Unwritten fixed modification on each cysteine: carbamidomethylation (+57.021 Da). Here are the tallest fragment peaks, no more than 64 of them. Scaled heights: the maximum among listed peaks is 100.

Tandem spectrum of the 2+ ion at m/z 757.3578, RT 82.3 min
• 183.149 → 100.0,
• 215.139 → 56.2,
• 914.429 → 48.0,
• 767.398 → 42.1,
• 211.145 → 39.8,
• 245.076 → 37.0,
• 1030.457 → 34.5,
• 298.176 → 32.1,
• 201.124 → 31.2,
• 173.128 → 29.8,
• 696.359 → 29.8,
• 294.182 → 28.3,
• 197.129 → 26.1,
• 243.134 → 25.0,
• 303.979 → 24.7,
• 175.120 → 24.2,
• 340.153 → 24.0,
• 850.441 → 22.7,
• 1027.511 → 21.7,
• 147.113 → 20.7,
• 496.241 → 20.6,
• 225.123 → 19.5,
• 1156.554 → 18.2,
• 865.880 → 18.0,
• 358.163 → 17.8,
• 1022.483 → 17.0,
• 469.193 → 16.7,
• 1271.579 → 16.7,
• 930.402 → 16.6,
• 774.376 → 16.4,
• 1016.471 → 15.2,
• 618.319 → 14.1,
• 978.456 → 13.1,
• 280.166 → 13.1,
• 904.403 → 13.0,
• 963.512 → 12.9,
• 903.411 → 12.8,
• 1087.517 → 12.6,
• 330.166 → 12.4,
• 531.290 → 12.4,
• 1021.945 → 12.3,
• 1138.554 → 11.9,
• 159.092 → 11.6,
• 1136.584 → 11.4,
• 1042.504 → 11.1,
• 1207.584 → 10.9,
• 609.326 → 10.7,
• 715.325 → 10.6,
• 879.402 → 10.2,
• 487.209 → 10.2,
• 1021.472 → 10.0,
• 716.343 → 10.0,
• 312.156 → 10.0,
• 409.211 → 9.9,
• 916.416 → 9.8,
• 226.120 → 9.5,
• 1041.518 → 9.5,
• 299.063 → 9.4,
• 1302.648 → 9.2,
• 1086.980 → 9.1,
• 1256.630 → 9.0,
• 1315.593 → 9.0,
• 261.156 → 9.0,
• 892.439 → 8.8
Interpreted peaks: 147.113: y1, 294.182: y2, 409.211: y3, 496.241: y4, 609.326: y5, 696.359: y6, 767.398: y7, 914.429: y8, 1027.511: y9, 1156.554: y10, 1271.579: y11, 243.134: b2, 358.163: b3, 487.209: b4, 963.512: y9-CH4SO, 1138.554: y10-H2O, 1207.584: y11-CH4SO, 225.123: b2-H2O, 340.153: b3-H2O, 469.193: b4-H2O, 1041.518: b10-CH4SO, 1087.517: b10-H2O, 215.139: a2, 330.166: a3
Peptide: ELDELM[Oxidation]ASLSDFK
Assignment confidence: secure
Molecular formula: C65H104N14O25S; Precursor error: -0.5 ppm; Matched intensity: 40%; Organism: Bos taurus; Residues whose order the peaks leave open: E1-L2

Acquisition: Species sampled: Bos taurus. Sample conditions: material: testes parenchyma. Proteolytic enzyme: trypsin. The instrument in this experiment was Q Exactive; ions were fragmented by HCD.